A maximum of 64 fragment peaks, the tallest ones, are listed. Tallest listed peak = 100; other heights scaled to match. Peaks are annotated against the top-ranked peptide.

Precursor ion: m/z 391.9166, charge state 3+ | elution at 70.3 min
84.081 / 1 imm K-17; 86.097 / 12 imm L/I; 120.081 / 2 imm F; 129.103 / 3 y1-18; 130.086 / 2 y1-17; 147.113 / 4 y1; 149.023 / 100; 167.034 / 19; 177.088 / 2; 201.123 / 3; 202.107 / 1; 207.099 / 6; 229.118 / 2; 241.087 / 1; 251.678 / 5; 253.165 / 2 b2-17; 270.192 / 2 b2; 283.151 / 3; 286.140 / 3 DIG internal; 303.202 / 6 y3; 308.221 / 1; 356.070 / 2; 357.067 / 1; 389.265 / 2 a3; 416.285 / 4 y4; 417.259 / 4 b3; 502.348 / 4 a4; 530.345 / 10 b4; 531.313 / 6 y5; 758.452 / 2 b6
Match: LRFLIDIGVK (99%)
Mods: none | Elemental formula: C56H96N14O13 | Cleavages seen: 7 of 9 | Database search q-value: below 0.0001 | Protein match: PAN2-PAN3 deadenylation complex catalytic subunit Pan2 (Pan2, Q8BGF7) | Protein positions: 1068-1077 | Organism: Mus musculus

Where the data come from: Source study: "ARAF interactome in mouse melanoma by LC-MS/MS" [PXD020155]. Organism(s): Mus musculus. Experimental condition: strain: NRAS-mutated mouse melanoma cells; material: cultured melanoma cells; medium: HAM F-12 with 10% fetal bovine serum; extract: anti-ARAF immunoprecipitation, on-bead tryptic digest. The peptides come from proteins digested with trypsin. Instrument: Q Exactive HF-X; fragmentation: HCD.